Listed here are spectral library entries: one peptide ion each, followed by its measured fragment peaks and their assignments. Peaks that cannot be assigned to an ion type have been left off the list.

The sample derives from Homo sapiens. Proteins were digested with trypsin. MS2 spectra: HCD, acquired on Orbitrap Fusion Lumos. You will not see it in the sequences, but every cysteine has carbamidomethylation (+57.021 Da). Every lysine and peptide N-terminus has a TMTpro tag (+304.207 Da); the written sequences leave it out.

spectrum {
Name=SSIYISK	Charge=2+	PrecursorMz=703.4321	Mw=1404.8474
peak, Ion m/z, Relative intensity, ion
1, 305.214, 25.4, cleaved tag
2, 364.186, 4.2, internal-SIY
3, 364.251, 6.6, a1
4, 392.246, 36.9, b1
5, 451.285, 4.9, a2
6, 451.320, 44.7, y1
7, 461.268, 8.3, b2-H2O
8, 479.278, 40.1, b2
9, 538.352, 95.1, y2
10, 564.367, 25.7, a3
11, 574.349, 10.5, b3-H2O
12, 592.362, 59.5, b3
13, 651.437, 52.8, y3
14, 694.425, 18.8, prec-H2O++
15, 727.431, 12.2, a4
16, 755.426, 100.0, b4
17, 814.499, 62.4, y4
18, 840.516, 13.8, a5
19, 868.510, 76.1, b5
20, 927.583, 15.3, y5
21, 937.531, 6.2, b6-H2O
22, 955.543, 28.8, b6
23, 1014.615, 26.5, y6
}
Probability: 99%

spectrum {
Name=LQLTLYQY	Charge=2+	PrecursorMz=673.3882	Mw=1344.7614
peak, Ion m/z, Relative intensity, ion
1, 136.076, 100.0, Y immonium
2, 182.081, 10.1, y1
3, 187.144, 3.6, internal-LT-CO
4, 197.128, 8.3, internal-LT-H2O
5, 215.139, 3.0, internal-LT
6, 249.160, 13.0, internal-LY-CO
7, 277.154, 4.2, internal-LY
8, 292.129, 78.9, y2-H2O
9, 293.113, 34.1, y2-NH3
10, 305.214, 4.8, cleaved tag
11, 310.140, 10.1, y2
12, 390.304, 6.3, a1
13, 405.214, 2.5, internal-LYQ
14, 418.299, 36.2, b1
15, 456.176, 4.7, y3-NH3
16, 473.203, 2.7, y3
17, 518.362, 3.1, a2
18, 546.357, 63.8, b2
19, 631.447, 8.0, a3
20, 659.442, 50.4, b3
21, 732.494, 7.8, a4
22, 742.478, 69.9, b4-H2O
23, 760.489, 94.0, b4
24, 845.578, 10.1, a5
25, 855.562, 34.6, b5-H2O
26, 873.573, 59.8, b5
27, 1008.641, 7.7, a6
28, 1036.635, 10.5, b6
}
Probability: 99%

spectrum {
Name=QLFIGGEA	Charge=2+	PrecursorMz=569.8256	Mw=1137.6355
peak, Ion m/z, Relative intensity, ion
1, 115.050, 6.4, internal-GG
2, 120.081, 28.4, F immonium
3, 159.077, 7.2, internal-GE-CO
4, 171.113, 3.2, internal-IG
5, 187.071, 12.8, internal-GE
6, 201.087, 27.5, y2-H2O
7, 219.098, 2.3, y2
8, 228.134, 4.9, internal-IGG
9, 244.093, 13.1, internal-GGE
10, 258.109, 2.0, y3-H2O
11, 276.119, 2.0, y3
12, 305.214, 3.9, cleaved tag
13, 315.130, 3.3, y4-H2O
14, 333.141, 2.1, y4
15, 357.177, 3.2, internal-IGGE
16, 405.279, 3.6, a1
17, 433.274, 34.0, b1
18, 518.363, 5.9, a2
19, 546.358, 69.9, b2
20, 665.431, 15.6, a3
21, 693.426, 100.0, b3
22, 778.515, 5.4, a4
23, 806.510, 18.2, b4
24, 863.531, 11.0, b5
25, 920.553, 10.9, b6
}
Probability: 99%

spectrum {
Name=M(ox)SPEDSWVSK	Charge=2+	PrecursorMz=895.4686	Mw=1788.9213
peak, Ion m/z, Relative intensity, ion
1, 305.214, 4.3, cleaved tag
2, 451.320, 7.5, y1
3, 452.250, 6.7, b1
4, 475.284, 5.3, b2-CH4SO
5, 511.288, 1.4, a2
6, 538.352, 18.2, y2
7, 539.282, 5.6, b2
8, 637.421, 7.9, y3
9, 701.380, 2.3, b4-CH4SO
10, 765.378, 1.6, b4
11, 816.406, 10.9, b5-CH4SO
12, 823.500, 3.8, y4
13, 863.469, 100.0, prec-CH4SO++
14, 880.404, 8.4, b5
15, 886.464, 3.0, prec-H2O++
16, 903.437, 2.2, b6-CH4SO
17, 910.532, 15.3, y5
18, 967.437, 2.5, b6
19, 1025.558, 3.9, y6
20, 1089.516, 4.7, b7-CH4SO
21, 1125.519, 1.4, a7
22, 1135.508, 1.1, b7-H2O
23, 1153.514, 3.7, b7
24, 1188.585, 7.5, b8-CH4SO
25, 1251.653, 14.8, y8
26, 1252.583, 4.0, b8
27, 1275.617, 2.6, b9-CH4SO
28, 1338.685, 8.2, y9
}
Probability: 99%